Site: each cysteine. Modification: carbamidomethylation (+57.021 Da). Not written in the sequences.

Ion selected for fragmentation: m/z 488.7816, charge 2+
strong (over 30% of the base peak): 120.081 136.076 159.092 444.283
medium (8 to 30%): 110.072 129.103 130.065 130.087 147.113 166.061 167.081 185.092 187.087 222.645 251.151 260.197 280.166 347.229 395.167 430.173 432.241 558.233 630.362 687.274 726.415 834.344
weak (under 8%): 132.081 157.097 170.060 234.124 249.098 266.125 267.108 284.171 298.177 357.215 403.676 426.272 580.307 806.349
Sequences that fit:
1. IHESILHK 0.99
Modified residues: none
Molecular formula: C44H73N13O12
Monoisotopic mass: 975.5502 Da
Intensity explained: 22%
Cleavages seen: 5 of 7
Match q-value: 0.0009
Measured neutral mass: 975.549 Da
Specificity: one end was not made by the enzyme
Residues the ladder does not order: E3-I5
Explained peaks: immonium H at 110.07, y1 at 147.11, y7^2+ at 432.24, y1-H2O at 129.10, y1-NH3 at 130.09, b2 at 251.15, y6 at 726.42, b5 at 580.31, y2 at 284.17

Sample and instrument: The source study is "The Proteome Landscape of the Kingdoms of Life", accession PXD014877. Conditions of this sample: organism: Gallus gallus; fraction: high-pH fraction 7. Protease for the digest: trypsin. Instrument used: Q Exactive. Fragmentation used: HCD.